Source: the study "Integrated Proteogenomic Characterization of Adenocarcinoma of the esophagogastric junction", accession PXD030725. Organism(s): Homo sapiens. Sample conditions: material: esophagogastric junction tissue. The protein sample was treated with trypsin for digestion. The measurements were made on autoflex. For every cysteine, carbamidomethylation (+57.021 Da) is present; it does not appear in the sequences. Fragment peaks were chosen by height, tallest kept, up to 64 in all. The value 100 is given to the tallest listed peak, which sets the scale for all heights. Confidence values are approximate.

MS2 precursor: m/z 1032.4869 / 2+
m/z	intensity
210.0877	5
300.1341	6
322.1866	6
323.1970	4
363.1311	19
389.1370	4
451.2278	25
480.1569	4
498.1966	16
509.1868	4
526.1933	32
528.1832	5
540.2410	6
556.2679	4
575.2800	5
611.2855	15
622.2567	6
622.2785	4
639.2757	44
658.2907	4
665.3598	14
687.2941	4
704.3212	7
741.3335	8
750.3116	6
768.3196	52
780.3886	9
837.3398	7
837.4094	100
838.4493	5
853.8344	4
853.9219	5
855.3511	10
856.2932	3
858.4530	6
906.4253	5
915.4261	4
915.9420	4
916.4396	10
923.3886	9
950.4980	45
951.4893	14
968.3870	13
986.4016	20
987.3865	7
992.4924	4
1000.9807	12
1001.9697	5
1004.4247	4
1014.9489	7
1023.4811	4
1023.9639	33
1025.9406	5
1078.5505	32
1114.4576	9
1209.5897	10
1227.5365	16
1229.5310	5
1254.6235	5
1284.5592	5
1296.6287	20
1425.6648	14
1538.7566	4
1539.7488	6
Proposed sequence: M[+15.9949]SQYLESMQIGDTIEFR
Estimated probability: 0.90
Mods: oxidation on M1 | Calculated mass: 2062.9340 Da | Precursor error: +12.2 ppm | Intensity explained: 76% | Bond coverage: 13 of 16 | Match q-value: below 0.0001 | Source protein: NADH-cytochrome b5 reductase 3 (CYB5R3, P00387) | Precursor neutral mass: 2062.959 Da
Labelled peaks:
ion	m/z
y7+	837.4094
b6+	768.3196
y8+	950.4980
b5+	639.2757
precursor-NH3++	1023.9639
b4+	526.1933
y9+	1078.5505
y3+	451.2278
b8+	986.4016
y11+	1296.6287
b3+	363.1311
b10+	1227.5365
a5+	611.2855
y5+	665.3598
y12+	1425.6648
b8-H2O+	968.3870
y10+	1209.5897
b7+	855.3511
b9+	1114.4576
y6+	780.3886
y12-H2O++	704.3212
b7-H2O+	837.3398
y13+ iso1	1539.7488
b5-NH3+	622.2567
b6-H2O+	750.3116
y2+	322.1866
b5-CH4SO+	575.2800
y15-H2O++	906.4253
b11+	1284.5592
y15++	915.4261
precursor-H2O++	1023.4811
y13+	1538.7566